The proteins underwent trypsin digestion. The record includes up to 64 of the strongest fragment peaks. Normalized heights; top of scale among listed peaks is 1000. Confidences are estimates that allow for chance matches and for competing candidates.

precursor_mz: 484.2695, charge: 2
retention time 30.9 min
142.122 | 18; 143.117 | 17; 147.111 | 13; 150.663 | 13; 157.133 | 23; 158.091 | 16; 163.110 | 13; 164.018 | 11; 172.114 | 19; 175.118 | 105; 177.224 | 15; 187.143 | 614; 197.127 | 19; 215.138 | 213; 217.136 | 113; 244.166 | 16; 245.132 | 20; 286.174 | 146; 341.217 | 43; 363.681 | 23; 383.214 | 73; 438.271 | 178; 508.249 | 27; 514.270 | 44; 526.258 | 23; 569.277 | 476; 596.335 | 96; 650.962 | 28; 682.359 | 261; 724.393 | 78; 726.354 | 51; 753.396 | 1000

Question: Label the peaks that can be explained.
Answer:
m/z 753.396: y(7)
m/z 187.143: a(2)
m/z 569.277: y(5)
m/z 682.359: y(6)
m/z 215.138: b(2)
m/z 438.271: b(5)-H2O
m/z 286.174: b(3)
m/z 175.118: y(1)
m/z 383.214: y(3)
m/z 197.127: b(2)-H2O
m/z 158.091: y(1)-NH3

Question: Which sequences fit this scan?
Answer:
1. TIAIGEHAR, 98%

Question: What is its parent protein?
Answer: DNA damage-binding protein 1 (AT9943_LOCUS16218, A0A7G2EZS2), residues 708 to 716; it is shared, with other genes numbering 1.

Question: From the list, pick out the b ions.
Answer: b2 and b3.

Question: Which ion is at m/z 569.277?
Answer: m/z 569.277 is due to y(5), that is, the last 5 residues (GEHAR), charge 1+.